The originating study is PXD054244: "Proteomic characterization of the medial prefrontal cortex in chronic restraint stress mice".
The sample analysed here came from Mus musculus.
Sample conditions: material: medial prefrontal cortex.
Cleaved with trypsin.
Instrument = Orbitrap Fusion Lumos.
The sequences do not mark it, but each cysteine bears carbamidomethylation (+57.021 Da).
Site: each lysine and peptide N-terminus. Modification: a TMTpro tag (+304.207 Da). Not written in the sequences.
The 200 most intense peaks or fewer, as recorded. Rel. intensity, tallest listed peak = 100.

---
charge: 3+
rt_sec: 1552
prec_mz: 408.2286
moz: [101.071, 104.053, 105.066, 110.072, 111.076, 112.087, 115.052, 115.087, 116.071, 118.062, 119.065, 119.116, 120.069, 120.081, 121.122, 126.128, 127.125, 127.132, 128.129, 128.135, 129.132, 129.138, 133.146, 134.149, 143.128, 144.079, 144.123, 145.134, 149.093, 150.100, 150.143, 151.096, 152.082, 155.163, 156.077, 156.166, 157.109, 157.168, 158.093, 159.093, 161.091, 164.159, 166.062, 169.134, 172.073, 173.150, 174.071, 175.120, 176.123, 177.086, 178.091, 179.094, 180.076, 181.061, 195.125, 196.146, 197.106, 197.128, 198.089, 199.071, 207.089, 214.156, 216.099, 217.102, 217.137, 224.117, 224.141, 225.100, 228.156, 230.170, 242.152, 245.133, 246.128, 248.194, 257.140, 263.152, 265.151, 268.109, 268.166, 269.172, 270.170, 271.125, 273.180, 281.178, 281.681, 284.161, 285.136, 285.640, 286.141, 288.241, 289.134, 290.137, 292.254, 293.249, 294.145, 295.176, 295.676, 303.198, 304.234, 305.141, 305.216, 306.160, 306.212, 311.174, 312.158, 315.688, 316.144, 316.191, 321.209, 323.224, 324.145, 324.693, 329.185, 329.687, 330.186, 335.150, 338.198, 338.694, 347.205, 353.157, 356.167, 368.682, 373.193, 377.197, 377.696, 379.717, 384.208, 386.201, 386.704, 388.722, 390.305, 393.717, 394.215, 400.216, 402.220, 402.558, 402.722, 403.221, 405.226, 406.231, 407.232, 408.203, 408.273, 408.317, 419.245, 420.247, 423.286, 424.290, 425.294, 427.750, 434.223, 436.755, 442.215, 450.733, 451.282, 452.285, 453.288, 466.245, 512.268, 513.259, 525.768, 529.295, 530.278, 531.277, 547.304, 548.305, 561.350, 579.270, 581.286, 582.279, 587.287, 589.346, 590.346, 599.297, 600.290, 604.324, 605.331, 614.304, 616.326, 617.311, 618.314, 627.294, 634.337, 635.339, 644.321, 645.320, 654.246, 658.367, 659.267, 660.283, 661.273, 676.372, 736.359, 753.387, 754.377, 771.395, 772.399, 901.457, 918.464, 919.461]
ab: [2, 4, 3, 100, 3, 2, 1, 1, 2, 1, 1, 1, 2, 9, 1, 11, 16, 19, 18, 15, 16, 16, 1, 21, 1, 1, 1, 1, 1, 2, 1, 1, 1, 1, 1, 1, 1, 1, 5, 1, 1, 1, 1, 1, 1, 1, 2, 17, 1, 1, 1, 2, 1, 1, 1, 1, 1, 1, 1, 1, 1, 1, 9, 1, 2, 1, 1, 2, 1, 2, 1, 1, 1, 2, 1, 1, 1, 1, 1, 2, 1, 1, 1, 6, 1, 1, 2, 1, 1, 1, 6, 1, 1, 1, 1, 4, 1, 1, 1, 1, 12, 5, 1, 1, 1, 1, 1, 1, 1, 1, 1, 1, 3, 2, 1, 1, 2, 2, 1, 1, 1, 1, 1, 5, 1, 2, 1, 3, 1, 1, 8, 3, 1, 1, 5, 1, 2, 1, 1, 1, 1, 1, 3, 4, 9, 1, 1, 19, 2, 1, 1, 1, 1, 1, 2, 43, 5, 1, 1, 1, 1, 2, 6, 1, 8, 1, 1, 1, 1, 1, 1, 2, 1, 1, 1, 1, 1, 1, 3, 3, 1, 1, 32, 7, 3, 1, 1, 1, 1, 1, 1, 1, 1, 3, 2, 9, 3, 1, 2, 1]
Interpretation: FHSQLMR
Reliability: confident
PTMs: only the fixed ones
Calculated monoisotopic mass: 1221.6613 Da
Intensity explained: 79%
Cleavages seen: 6 of 6
Species: Mus musculus
Precursor neutral mass: 1221.664 Da
Order not shown by the fragments: none
Peak assignments: 110.072 = H immonium; 452.285 = b1; 634.337 = y5; 134.149 = reporter; 424.290 = a1; 127.132 = reporter; 128.129 = reporter; 175.120 = y1; 127.125 = reporter; 129.132 = reporter; 129.138 = reporter; 128.135 = reporter; 305.216 = intact tag; 126.128 = reporter; 771.395 = y6; 216.099 = SQ internal; 419.245 = y3; 120.081 = F immonium; 547.304 = y4; 635.339 = y5 isotope; 289.134 = y2-NH3; 530.278 = y4-NH3; 453.288 = b1 isotope; 306.160 = y2; 158.093 = y1-NH3; 377.197 = y6-H2O^2+; 295.176 = b2^2+; 104.053 = M immonium; 753.387 = y6-H2O; 329.185 = SQL internal; 772.399 = y6 isotope; 111.076 = H immonium isotope; 616.326 = y5-H2O; 393.717 = b4-H2O^2+; 386.201 = y6^2+; 617.311 = y5-NH3; 225.100 = HS internal; 217.137 = LM-CO internal; 338.694 = b3^2+; 101.071 = Q immonium; 589.346 = b2; 112.087 = R-NH3 immonium; 425.294 = a1 isotope; 529.295 = y4-H2O; 377.696 = y6-H2O^2+ isotope; 245.133 = LM internal; 214.156 = QL-CO internal; 420.247 = y3 isotope; 561.350 = a2; 386.704 = y6^2+ isotope; 548.305 = y4 isotope; 330.186 = SQL internal isotope; 658.367 = b3-H2O; 198.089 = SQ-H2O internal; 531.277 = y4-NH3 isotope; 466.245 = HSQL internal; 242.152 = QL internal; 295.676 = b2^2+ isotope; 394.215 = b4-H2O^2+ isotope; 353.157 = HSQ internal; 373.193 = QLM internal; 590.346 = b2 isotope; 133.146 = reporter; 217.102 = SQ internal isotope; 176.123 = y1 isotope; 197.106 = HS-CO internal; 618.314 = y5-NH3 isotope; 676.372 = b3; 290.137 = y2-NH3 isotope; 311.174 = SQL-H2O internal; 207.089 = HS-H2O internal; 335.150 = HSQ-H2O internal; 157.109 = y1-H2O